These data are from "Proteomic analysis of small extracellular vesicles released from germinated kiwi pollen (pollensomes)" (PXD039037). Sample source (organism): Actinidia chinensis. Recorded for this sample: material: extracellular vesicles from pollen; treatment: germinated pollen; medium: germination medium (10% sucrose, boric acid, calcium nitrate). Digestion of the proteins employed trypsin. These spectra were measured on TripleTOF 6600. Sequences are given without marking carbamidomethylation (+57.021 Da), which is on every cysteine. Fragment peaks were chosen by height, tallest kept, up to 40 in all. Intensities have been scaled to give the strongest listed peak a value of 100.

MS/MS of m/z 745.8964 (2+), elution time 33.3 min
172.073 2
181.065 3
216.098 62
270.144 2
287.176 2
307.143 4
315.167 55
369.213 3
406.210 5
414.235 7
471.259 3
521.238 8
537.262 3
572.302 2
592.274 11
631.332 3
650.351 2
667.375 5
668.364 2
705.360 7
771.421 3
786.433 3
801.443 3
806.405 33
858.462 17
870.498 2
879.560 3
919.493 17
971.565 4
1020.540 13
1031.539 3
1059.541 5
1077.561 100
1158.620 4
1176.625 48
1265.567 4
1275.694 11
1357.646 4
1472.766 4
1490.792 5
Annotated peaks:
  307.143 y(2) +CK
  406.210 y(3) +V
  521.238 y(4) +D
  592.274 y(5) +A
  705.360 y(6) +L
  806.405 y(7) +T
  919.493 y(8) +L
  1020.540 y(9) +T
  1077.561 y(10) +G
  1176.625 y(11) +V
  1275.694 y(12) +V
  216.098 b(2) +TN
  315.167 b(3) +V
  414.235 b(4) +V
  471.259 b(5) +G
  572.302 b(6) +T
  786.433 b(8) +LT
  1059.541 y(10)-H2O
  1158.620 y(11)-H2O
  667.375 b(7)-H2O
  668.364 b(7)-NH3
  1490.792 precursor
Peptide: TNVVGTLTLADVCK (confident, 99%)
Mods: only the fixed ones | Intensity explained: 86% | Bonds covered: 11 of 13 | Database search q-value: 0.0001 | Taxon: Actinidia chinensis | Observed mass: 1489.778 Da